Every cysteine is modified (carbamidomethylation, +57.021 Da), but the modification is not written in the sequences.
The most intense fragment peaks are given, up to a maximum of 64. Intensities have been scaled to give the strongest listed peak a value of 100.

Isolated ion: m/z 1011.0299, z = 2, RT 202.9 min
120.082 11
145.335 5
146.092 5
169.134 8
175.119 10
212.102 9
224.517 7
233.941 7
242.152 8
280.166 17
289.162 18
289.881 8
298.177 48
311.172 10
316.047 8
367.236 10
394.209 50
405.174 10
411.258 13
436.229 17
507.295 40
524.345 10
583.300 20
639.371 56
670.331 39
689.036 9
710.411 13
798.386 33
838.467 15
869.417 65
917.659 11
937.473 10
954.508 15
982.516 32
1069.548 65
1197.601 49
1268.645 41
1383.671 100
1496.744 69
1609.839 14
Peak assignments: 120.08: imm. F, 175.12: y1, 212.10: b2, 280.17: internal PVT-H2O, 289.16: y2, 298.18: internal PVT, 311.17: b3, 394.21: b4-H2O, 411.26: internal PVTL, 436.23: y3, 507.30: b5-H2O, 524.35: internal PVTLL, 583.30: y4, 639.37: internal PVTLLD, 670.33: y5, 798.39: y6, 869.42: y7, 982.52: y8, 1069.55: y9, 1197.60: y10, 1268.65: y11, 1383.67: y12, 1496.74: y13, 1609.84: y14
Likeliest peptide: [Carbamyl]-APVTLLDAQSLAQSFFNR, 99%
Modified residues: carbamylation on the N-terminus | Intensity explained: 85% | Protein: Protein phosphatase 1F (PPM1F, P49593) | Residues: 115-132 | Precursor neutral mass: 2020.045 Da | Residues the ladder does not order: A1-P2

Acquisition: The origin of the sample is Homo sapiens. Protease for the digest: trypsin. How were the ions fragmented? By HCD.